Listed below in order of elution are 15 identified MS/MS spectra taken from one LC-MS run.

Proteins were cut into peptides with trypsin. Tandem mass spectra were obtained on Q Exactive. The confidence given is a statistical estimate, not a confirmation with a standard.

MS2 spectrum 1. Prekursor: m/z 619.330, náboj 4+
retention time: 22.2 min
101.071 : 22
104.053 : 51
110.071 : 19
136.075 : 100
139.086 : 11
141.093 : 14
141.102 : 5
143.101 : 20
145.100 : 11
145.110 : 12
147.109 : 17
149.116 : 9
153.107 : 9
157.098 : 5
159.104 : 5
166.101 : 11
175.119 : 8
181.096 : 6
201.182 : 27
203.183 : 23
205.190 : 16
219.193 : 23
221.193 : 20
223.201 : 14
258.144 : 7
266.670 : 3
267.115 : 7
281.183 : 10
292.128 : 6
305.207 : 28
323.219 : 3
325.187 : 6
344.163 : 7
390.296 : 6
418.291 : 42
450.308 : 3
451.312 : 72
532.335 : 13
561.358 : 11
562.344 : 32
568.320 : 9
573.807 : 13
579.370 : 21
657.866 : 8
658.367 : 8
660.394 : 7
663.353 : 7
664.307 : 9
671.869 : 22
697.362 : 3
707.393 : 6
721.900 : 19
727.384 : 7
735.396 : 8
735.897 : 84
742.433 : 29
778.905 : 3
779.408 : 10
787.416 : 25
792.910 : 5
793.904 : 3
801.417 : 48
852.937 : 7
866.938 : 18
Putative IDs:
  (+304.21)-INQNESRPVQMMYQK(+304.21)	99%
Ions assigned: immonium Q at 101.071, immonium M at 104.053, immonium Y at 136.075, int YQ at 292.128, int PVQ at 325.187, a1 at 390.296, b1 at 418.291, y1 at 451.312, b2 at 532.335, y2-H2O at 561.358, y2-NH3 at 562.344, b7(2+) at 573.807, y2 at 579.370, b3 at 660.394, b9-NH3(2+) at 663.353, b9(2+) at 671.869, b10-NH3(2+) at 727.384, b10(2+) at 735.897, y3 at 742.433, b11-NH3(2+) at 792.910, b11(2+) at 801.417, b12(2+) at 866.938

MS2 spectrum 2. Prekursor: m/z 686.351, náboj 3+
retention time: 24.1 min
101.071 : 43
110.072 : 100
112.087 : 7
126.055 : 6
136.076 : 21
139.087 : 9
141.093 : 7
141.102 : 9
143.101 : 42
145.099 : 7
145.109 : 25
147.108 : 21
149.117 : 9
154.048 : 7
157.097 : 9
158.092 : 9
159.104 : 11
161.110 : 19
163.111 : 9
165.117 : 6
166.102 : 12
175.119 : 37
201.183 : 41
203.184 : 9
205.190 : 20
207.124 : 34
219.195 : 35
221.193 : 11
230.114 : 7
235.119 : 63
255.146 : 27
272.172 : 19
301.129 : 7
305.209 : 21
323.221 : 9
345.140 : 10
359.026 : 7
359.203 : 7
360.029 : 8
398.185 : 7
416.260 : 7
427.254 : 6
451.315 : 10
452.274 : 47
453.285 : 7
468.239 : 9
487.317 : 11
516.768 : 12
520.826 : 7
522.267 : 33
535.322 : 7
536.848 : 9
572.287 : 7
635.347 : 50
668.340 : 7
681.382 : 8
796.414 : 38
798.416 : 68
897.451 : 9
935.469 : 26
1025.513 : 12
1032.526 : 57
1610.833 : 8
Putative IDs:
  (+304.21)-FTQDTQPHYIYSPR	99%
Ions assigned: immonium Q at 101.071, immonium H at 110.072, immonium R-NH3 at 112.087, immonium Y at 136.076, y1-NH3 at 158.092, y1 at 175.119, int PH-CO at 207.124, int TQ at 230.114, int PH at 235.119, y2-NH3 at 255.146, y2 at 272.172, int HY at 301.129, int TQD at 345.140, y3 at 359.203, int PHY at 398.185, b1 at 452.274, y7(2+) at 468.239, y8(2+) at 516.768, y4 at 522.267, b2-H2O at 535.322, y9-NH3(2+) at 572.287, y5 at 635.347, b3 at 681.382, b4 at 796.414, y6 at 798.416, b5 at 897.451, y7 at 935.469, b6 at 1025.513, y8 at 1032.526

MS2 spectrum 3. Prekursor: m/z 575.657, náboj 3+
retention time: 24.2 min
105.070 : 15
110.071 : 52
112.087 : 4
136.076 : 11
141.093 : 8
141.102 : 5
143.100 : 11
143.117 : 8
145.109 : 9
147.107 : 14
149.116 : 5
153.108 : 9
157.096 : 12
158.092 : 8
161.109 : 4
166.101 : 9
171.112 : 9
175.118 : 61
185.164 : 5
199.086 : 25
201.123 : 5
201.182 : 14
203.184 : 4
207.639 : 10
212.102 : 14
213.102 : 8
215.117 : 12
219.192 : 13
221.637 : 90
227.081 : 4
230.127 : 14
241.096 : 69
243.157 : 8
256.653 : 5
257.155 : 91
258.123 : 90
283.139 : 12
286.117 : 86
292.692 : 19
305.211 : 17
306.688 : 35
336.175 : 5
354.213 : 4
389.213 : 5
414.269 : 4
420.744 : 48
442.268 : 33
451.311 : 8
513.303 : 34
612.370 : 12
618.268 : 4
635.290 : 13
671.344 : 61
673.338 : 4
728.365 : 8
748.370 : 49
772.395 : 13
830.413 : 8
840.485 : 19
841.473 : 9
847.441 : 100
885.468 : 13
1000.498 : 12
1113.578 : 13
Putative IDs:
  (+304.21)-HALLDVTPNAVDR	98%
Ions assigned: immonium H at 110.071, immonium R-NH3 at 112.087, y1-NH3 at 158.092, y1 at 175.118, b1(2+) at 221.637, b2(2+) at 257.155, int PNA at 283.139, whole tag at 305.211, y6(2+) at 336.175, y3 at 389.213, a1 at 414.269, b1 at 442.268, b2 at 513.303, y6 at 671.344, y7 at 772.395

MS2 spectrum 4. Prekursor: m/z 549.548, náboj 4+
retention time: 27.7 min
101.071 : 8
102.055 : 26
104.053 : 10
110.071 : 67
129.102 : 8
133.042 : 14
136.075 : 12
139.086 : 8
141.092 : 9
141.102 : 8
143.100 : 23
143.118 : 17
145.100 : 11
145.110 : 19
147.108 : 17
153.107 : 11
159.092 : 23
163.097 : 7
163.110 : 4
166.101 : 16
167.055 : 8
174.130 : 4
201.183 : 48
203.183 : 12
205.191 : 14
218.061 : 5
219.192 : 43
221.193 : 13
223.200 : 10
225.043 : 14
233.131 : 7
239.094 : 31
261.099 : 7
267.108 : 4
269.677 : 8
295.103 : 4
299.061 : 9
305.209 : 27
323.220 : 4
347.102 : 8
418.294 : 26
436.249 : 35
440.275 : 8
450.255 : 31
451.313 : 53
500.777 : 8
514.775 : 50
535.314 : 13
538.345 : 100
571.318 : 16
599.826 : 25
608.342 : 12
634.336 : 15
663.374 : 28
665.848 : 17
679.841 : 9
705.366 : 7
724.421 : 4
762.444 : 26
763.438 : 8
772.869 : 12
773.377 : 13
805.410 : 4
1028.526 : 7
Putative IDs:
  (+304.21)-MVQVHELGC(+57.02)EGISK(+304.21)	99%
Ions assigned: immonium Q at 101.071, immonium E at 102.055, immonium M at 104.053, immonium H at 110.071, immonium C(cam) at 133.042, int HE at 267.108, y2(2+) at 269.677, whole tag at 305.209, b1 at 436.249, b5(2+) at 450.255, y1 at 451.313, b6(2+) at 514.775, b2 at 535.314, y2 at 538.345, b7(2+) at 571.318, b8(2+) at 599.826, b3 at 663.374, b9(2+) at 679.841, b4 at 762.444, b11(2+) at 772.869, b11(2+) 13C at 773.377

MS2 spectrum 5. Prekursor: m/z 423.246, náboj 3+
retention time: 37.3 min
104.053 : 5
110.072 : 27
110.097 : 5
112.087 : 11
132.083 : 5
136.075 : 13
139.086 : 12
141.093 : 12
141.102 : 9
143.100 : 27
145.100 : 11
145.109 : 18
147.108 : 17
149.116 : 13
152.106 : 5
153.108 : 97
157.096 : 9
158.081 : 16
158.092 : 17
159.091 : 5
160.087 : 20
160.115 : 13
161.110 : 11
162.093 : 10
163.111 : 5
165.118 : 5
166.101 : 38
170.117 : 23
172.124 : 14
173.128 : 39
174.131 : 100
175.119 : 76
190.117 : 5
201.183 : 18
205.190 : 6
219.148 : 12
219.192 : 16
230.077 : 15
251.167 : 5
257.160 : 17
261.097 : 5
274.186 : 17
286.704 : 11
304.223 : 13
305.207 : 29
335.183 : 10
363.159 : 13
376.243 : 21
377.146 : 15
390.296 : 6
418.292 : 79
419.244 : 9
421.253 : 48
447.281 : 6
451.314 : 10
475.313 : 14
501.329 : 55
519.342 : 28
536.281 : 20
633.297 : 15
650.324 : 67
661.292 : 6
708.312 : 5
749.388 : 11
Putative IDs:
  (+304.21)-LTVNDFVR	99%
Ions assigned: immonium R-NH3 at 112.087, y1-NH3 at 158.092, y1 at 175.119, y2-NH3 at 257.160, y2 at 274.186, int NDF at 377.146, a1 at 390.296, b1 at 418.292, y3 at 421.253, b2-H2O at 501.329, b2 at 519.342, y4 at 536.281, y5-NH3 at 633.297, y5 at 650.324, y6 at 749.388

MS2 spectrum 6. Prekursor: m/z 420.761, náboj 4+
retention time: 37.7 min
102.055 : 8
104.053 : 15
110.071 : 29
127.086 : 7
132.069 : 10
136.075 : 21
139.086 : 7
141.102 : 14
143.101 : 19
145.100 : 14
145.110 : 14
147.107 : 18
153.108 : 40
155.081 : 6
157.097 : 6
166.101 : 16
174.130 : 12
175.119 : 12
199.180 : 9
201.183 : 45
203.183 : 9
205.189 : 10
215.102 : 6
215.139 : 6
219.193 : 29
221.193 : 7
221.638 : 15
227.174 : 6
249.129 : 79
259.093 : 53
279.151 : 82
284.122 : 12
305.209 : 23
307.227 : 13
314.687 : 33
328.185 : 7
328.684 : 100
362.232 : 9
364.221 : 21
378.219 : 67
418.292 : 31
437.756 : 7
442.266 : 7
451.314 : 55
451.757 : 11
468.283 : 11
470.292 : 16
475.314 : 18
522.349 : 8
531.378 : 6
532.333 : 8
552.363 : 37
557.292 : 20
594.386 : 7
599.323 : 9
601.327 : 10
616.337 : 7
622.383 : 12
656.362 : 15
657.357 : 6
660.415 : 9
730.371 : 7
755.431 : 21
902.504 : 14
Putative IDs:
  (+304.21)-HDVVFLITK(+304.21)	99%
Ions assigned: immonium H at 110.071, b1(2+) at 221.638, b2(2+) at 279.151, whole tag at 305.209, b3(2+) at 328.684, b4(2+) at 378.219, b1 at 442.266, y1 at 451.314, b5(2+) at 451.757, y2 at 552.363, b2 at 557.292, b3 at 656.362, b4 at 755.431, b5 at 902.504

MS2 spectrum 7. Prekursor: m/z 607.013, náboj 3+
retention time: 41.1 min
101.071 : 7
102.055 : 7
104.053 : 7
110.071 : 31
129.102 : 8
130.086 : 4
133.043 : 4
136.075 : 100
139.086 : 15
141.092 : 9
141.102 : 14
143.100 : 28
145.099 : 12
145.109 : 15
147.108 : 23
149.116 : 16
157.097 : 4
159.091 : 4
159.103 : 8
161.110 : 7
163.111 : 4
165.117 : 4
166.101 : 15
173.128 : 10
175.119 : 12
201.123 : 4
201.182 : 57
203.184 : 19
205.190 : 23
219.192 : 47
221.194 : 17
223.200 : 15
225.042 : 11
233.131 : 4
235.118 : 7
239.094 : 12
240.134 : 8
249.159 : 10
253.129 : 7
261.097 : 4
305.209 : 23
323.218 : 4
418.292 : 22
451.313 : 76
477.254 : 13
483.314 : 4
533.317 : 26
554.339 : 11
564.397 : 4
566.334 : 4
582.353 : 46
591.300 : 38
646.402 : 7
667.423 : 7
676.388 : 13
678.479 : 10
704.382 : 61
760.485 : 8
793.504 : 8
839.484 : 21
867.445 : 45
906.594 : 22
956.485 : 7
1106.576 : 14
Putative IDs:
  (+304.21)-GDGGIYIGSIMK(+304.21)	99%
Ions assigned: immonium M at 104.053, immonium Y at 136.075, whole tag at 305.209, y1 at 451.313, b2 at 477.254, y2 at 582.353, b4 at 591.300, a5 at 676.388, b5 at 704.382, y5 at 839.484, b6 at 867.445, b9-H2O at 1106.576

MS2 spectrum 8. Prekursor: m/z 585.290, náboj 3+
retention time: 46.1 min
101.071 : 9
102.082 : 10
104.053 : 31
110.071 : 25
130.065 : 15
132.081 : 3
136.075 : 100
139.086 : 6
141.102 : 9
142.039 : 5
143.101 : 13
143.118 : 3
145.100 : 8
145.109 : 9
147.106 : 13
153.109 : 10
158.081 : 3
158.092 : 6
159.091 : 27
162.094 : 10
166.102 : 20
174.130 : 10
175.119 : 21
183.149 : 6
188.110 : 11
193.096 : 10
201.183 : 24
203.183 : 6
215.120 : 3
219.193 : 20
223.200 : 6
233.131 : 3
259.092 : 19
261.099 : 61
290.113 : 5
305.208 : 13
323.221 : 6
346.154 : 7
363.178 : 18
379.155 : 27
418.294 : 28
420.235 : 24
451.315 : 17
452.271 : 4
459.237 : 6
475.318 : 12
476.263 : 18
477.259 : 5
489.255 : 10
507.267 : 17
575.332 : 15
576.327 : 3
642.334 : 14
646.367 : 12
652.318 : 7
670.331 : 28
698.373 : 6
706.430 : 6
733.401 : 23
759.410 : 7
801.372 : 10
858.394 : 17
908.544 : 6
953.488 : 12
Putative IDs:
  (+304.21)-DSYMGYSAVLGMR	99%
Ions assigned: immonium M at 104.053, immonium Y at 136.075, y1-NH3 at 158.092, y1 at 175.119, y3-NH3 at 346.154, y3 at 363.178, b1 at 420.235, y4-NH3 at 459.237, y4 at 476.263, b2-H2O at 489.255, b2 at 507.267, y5 at 575.332, a3 at 642.334, y6 at 646.367, b3-H2O at 652.318, b3 at 670.331, y7 at 733.401, b4 at 801.372, b5 at 858.394, y9 at 953.488

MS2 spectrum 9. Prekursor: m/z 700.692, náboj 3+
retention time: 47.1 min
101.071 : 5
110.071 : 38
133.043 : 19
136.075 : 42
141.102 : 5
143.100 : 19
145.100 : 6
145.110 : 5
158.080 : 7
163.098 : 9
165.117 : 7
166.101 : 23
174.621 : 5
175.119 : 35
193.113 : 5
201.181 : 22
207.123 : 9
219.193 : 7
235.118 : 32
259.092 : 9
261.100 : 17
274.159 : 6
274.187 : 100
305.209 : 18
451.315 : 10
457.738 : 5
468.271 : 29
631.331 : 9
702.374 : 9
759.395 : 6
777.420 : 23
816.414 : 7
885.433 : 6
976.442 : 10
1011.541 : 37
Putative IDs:
  (+304.21)-YYAGGC(+57.02)LPHFIQDVR	99%
Ions assigned: immonium Q at 101.071, immonium H at 110.071, immonium C(cam) at 133.043, immonium Y at 136.075, y1 at 175.119, int PH-CO at 207.123, int PH at 235.118, y2 at 274.187, whole tag at 305.209, y7(2+) at 457.738, b1 at 468.271, b2 at 631.331, b3 at 702.374, b4 at 759.395, y6 at 777.420, b5 at 816.414, b6 at 976.442, y8 at 1011.541

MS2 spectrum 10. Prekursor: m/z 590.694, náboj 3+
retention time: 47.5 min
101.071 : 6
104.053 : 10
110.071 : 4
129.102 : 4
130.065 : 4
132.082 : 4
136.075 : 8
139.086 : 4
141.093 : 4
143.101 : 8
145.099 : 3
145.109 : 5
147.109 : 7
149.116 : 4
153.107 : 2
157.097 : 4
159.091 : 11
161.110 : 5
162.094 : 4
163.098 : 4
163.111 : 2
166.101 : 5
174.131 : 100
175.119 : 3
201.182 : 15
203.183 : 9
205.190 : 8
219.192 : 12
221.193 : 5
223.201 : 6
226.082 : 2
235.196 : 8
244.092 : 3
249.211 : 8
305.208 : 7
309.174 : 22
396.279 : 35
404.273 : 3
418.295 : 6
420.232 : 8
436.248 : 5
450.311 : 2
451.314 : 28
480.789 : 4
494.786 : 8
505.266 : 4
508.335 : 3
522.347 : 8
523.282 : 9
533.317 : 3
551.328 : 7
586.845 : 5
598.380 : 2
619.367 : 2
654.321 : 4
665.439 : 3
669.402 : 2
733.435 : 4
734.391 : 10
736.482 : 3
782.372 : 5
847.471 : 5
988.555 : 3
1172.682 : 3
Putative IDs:
  (+304.21)-DRLEGLLAFK(+304.21)	90%
Ions assigned: whole tag at 305.208, b1 at 420.232, y1 at 451.314, b6(2+) at 494.786, b7(2+) at 551.328, b8(2+) at 586.845, y2 at 598.380, b6 at 988.555, b8 at 1172.682

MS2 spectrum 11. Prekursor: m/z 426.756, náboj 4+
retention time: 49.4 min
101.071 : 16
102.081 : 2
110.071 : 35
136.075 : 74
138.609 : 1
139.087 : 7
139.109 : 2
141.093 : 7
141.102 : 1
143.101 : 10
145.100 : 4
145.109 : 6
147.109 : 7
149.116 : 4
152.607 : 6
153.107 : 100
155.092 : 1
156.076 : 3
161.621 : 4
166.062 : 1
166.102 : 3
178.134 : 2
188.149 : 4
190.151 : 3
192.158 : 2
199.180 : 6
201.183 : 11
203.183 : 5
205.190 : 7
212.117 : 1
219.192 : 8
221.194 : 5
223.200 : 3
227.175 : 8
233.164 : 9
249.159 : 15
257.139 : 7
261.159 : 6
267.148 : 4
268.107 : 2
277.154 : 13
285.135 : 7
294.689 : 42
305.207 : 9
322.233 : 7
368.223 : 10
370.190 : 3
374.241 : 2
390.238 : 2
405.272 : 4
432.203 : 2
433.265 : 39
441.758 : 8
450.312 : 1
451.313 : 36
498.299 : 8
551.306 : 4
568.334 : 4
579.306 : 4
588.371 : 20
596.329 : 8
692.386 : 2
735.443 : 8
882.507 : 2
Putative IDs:
  (+304.21)-QYLLFFHK(+304.21)	99%
Ions assigned: immonium Q at 101.071, immonium H at 110.071, immonium Y at 136.075, int LL-CO at 199.180, int LL at 227.175, int LF-CO at 233.164, int YL-CO at 249.159, int FH-CO at 257.139, int LF at 261.159, int YL at 277.154, int FH at 285.135, y2(2+) at 294.689, y3(2+) at 368.223, int LLF at 374.241, int YLL at 390.238, a1 at 405.272, b1 at 433.265, y4(2+) at 441.758, y1 at 451.313, y5(2+) at 498.299, a2 at 568.334, b2-NH3 at 579.306, y2 at 588.371, b2 at 596.329, b3-NH3 at 692.386, y3 at 735.443, y4 at 882.507

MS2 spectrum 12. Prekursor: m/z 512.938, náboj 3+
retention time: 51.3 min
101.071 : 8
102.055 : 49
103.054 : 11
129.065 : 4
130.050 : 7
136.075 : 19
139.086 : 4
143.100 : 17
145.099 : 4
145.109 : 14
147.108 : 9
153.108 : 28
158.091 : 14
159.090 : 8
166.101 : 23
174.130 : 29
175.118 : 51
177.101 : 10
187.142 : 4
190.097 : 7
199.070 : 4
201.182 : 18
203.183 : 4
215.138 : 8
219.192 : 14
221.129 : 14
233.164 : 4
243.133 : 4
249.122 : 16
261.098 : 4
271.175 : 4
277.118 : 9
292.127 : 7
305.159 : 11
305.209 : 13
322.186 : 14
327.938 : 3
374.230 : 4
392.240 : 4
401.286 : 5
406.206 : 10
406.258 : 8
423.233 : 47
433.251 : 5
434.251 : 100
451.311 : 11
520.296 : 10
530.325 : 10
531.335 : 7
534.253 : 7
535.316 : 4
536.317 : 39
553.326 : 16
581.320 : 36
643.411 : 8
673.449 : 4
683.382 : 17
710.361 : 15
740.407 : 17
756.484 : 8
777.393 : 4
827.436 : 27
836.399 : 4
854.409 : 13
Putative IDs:
  (+304.21)-EFESGFITFR	99%
Ions assigned: immonium E at 102.055, y1-NH3 at 158.091, y1 at 175.118, int IT-CO at 187.142, int IT at 215.138, int TF-CO at 221.129, int TF at 249.122, int FE at 277.118, int SGF at 292.127, y2-NH3 at 305.159, whole tag at 305.209, y2 at 322.186, y3-NH3 at 406.206, a1 at 406.258, y3 at 423.233, b1 at 434.251, y4 at 536.317, a2 at 553.326, b2 at 581.320, y5 at 683.382, b3 at 710.361, y6 at 740.407, y7 at 827.436, b5-H2O at 836.399, b5 at 854.409

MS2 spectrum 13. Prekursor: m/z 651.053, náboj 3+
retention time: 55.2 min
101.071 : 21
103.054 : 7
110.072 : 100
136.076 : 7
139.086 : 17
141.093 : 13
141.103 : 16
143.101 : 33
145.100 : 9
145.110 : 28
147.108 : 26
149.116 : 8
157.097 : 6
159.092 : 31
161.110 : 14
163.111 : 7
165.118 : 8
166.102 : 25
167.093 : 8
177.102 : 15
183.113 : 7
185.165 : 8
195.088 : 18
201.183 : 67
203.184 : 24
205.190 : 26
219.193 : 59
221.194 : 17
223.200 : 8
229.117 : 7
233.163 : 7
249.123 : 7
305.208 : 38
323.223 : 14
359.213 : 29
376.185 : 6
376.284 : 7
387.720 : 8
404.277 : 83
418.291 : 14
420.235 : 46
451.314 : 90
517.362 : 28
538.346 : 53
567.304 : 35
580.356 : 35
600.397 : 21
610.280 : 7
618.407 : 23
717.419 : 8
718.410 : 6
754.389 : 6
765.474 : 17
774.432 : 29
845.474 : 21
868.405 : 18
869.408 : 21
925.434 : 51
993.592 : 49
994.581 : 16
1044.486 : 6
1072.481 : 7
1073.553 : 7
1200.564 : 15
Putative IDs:
  (+304.21)-VITFIDLAGHEK(+304.21)	99%
Ions assigned: immonium H at 110.072, whole tag at 305.208, y3(2+) at 359.213, int FID at 376.185, a1 at 376.284, y4(2+) at 387.720, b1 at 404.277, y1 at 451.314, b2 at 517.362, y2 at 580.356, b3-H2O at 600.397, b3 at 618.407, y3 at 717.419, b4 at 765.474, y4 at 774.432, y5 at 845.474, b6 at 993.592

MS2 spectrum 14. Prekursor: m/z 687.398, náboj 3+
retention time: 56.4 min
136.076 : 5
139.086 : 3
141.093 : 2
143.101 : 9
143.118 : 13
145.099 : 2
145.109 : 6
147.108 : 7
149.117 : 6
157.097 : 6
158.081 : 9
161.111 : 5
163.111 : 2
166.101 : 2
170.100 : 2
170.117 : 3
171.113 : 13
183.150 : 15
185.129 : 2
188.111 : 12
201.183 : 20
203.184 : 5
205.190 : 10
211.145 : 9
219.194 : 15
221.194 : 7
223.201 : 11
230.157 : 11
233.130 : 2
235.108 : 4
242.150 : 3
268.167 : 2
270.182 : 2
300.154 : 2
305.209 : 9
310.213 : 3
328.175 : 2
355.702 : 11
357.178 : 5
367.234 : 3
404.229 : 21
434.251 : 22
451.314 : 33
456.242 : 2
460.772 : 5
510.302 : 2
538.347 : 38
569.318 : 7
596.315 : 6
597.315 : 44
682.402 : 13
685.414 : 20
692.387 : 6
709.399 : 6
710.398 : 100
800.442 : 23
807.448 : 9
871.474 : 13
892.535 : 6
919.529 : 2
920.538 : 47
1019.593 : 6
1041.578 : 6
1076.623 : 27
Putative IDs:
  (+304.21)-EYLPIVGLADFSK(+304.21)	99%
Ions assigned: immonium Y at 136.076, int GL-CO at 143.118, int VG at 157.097, int GL at 171.113, int LA at 185.129, int FS at 235.108, int GLA at 242.150, int IVG at 270.182, int LAD at 300.154, whole tag at 305.209, int PIV at 310.213, int PIVG at 367.234, b1 at 434.251, y1 at 451.314, y2 at 538.347, a2 at 569.318, b2 at 597.315, a3 at 682.402, y3 at 685.414, b3-H2O at 692.387, b3 at 710.398, y4 at 800.442, b4 at 807.448, y5 at 871.474, a5 at 892.535, b5 at 920.538, b6 at 1019.593, y7 at 1041.578, b7 at 1076.623

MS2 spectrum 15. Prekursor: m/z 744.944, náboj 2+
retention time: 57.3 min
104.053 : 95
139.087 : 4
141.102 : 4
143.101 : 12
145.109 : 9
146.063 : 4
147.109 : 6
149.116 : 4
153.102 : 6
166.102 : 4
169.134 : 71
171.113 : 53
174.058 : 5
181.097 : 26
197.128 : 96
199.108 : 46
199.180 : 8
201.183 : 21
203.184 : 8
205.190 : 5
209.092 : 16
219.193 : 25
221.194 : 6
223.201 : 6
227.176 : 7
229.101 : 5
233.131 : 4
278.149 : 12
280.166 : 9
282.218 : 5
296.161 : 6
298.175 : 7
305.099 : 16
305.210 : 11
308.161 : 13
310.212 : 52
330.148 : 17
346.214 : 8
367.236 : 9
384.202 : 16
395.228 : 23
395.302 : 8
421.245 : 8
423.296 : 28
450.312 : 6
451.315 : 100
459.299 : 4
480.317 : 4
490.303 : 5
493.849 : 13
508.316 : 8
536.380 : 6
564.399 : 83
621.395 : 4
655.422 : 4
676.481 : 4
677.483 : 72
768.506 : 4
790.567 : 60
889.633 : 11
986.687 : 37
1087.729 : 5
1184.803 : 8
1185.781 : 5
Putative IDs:
  (+42.01)-MMPTPVILLK(+304.21)	99%
Ions assigned: immonium M at 104.053, a1 at 146.063, int PV-CO at 169.134, int PT-CO at 171.113, b1 at 174.058, int PT-H2O at 181.097, int PV at 197.128, int PT at 199.108, int IL-CO at 199.180, int IL at 227.176, int MP at 229.101, int PTP-H2O at 278.149, int TPV-H2O at 280.166, int PTP at 296.161, int TPV at 298.175, b2 at 305.099, whole tag at 305.210, int PVI at 310.212, int MPT at 330.148, int PTPV at 395.228, int PVIL at 423.296, y1 at 451.315, y6(2+) at 493.849, int PVILL at 536.380, y2 at 564.399, int PTPVIL at 621.395, y3 at 677.483, y4 at 790.567, y5 at 889.633, y6 at 986.687, y7 at 1087.729, y8 at 1184.803